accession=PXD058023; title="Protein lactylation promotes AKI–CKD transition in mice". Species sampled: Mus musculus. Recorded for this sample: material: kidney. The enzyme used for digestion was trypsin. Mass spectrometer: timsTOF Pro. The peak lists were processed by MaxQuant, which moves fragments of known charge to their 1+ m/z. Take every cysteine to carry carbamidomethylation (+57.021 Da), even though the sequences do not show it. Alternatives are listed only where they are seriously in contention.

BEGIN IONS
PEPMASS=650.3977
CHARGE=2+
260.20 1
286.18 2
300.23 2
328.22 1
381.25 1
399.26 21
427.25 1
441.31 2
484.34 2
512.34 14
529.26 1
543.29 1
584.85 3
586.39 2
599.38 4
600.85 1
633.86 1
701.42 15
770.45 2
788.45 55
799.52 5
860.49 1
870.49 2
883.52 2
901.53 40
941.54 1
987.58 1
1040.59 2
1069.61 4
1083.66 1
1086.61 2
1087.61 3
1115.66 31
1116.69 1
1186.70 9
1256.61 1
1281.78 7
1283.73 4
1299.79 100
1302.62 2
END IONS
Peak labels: 260.20 is y2, 586.39 is y6, 701.42 is y7, 788.45 is y8, 901.53 is y9, 1115.66 is y10, 1186.70 is y11, 399.26 is b3, 512.34 is b4, 599.38 is b5, 870.49 is b8, 1040.59 is b10, 770.45 is y8-H2O, 883.52 is y9-H2O, 584.85 is y11-H2O^2, 381.25 is b3-H2O, 1299.79 is p, 286.18 is internal-AK(+86.04), 300.23 is internal-K(+86.04)L-CO, 328.22 is internal-K(+86.04)L
Best match: LAK(+86.04)LSDGVAVLK (0.90)
Calculated mass: 1298.7810 Da
Precursor mass error: -0.1 ppm
Share of listed intensity explained: 88%
Cleavages seen: 8 of 11
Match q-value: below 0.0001
Organism: Mus musculus
Order not fixed by the main ion series: G7-V8, A9-V10, L11-K12